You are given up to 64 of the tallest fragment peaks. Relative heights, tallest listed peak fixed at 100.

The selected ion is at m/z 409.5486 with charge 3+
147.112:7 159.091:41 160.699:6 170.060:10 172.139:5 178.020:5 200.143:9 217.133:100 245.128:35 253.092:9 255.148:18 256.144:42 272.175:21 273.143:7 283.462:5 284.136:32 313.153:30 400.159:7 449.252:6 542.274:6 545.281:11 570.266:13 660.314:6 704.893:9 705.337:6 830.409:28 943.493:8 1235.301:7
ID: PWLGLDHFNK (confidence 99%)
Mods: none; Molecular formula: C59H83N15O14; Error: -0.3 ppm; Intensity explained: 38%; Backbone bonds with an ion: 5 of 9; Source protein: Ubiquitin carboxyl-terminal hydrolase 7 (USP7, Q93009); Precursor neutral mass: 1225.624 Da
Ion assignments: 147.11 y1, 159.09 imm. W, 256.14 a2, 273.14 y4++, 284.14 b2, 400.16 int. DHF, 545.28 y4, 660.31 y5, 830.41 y7, 943.49 y8

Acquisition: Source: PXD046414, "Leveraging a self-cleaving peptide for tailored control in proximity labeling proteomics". The analysed material came from Homo sapiens. Sample conditions: material: cells; extract: streptavidin pull-down of biotinylated proteins. Protease used: trypsin. For these measurements the instrument was Q Exactive HF. Note that fragments of known charge are reported as if singly charged.